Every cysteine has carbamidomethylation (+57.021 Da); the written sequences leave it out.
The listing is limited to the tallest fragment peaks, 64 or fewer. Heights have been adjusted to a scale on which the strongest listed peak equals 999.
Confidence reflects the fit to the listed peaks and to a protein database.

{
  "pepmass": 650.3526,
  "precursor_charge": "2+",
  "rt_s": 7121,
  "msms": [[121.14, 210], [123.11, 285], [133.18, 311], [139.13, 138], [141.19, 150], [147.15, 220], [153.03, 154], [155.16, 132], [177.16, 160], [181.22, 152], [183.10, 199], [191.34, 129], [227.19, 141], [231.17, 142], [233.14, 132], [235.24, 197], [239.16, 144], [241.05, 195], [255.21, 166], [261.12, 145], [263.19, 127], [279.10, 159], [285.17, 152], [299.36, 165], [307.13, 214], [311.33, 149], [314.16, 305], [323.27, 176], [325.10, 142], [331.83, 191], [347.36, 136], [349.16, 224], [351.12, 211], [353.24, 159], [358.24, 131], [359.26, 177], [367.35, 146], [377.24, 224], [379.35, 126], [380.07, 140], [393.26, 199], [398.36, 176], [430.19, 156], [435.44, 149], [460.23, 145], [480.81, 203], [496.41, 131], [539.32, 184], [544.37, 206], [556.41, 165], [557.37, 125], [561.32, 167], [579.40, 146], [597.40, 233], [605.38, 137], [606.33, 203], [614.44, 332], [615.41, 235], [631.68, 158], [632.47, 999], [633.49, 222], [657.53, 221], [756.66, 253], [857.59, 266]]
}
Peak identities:
m/z 147.15: y1
m/z 359.26: y3
m/z 544.37: y5
m/z 657.53: y6
m/z 756.66: y7
m/z 857.59: y8
m/z 183.10: b2
m/z 314.16: b3
m/z 155.16: a2
Possible sequences:
1. [Gln->pyro-Glu]-QAMETVINALVK (90%)
Calculated mass: 1298.6904 Da; Explained intensity: 16%; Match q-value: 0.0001

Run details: Protein digestion was performed with trypsin. How were the ions fragmented? By HCD. Low-resolution MS/MS; allow 0.5 m/z on fragment masses.